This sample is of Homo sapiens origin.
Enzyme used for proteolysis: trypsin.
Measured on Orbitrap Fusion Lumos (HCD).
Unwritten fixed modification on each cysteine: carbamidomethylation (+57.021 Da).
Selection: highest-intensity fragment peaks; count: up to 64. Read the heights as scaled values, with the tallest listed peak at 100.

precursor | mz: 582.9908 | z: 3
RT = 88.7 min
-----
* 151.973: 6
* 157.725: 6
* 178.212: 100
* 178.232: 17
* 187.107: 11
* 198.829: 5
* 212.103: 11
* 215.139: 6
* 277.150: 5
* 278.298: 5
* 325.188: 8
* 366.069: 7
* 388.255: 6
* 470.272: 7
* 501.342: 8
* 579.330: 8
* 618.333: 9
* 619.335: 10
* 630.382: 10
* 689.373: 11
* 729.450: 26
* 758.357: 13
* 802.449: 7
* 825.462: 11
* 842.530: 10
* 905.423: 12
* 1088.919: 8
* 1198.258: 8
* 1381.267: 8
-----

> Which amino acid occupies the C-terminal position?
K (lysine).

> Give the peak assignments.
388.255 (y4), 501.342 (y5 +I), 630.382 (y6 +E), 729.450 (y7 +V), 842.530 (y8 +L), 470.272 (b3 +K[GG]NI), 758.357 (b5 +CQ), 905.423 (b6 +F)

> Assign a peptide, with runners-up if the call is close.
1) K[GG]NICQFLVEIGLAK | 99%

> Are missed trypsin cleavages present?
Zero.

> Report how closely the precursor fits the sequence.
Error in ppm: +0.4 (calculated m/z 582.9906).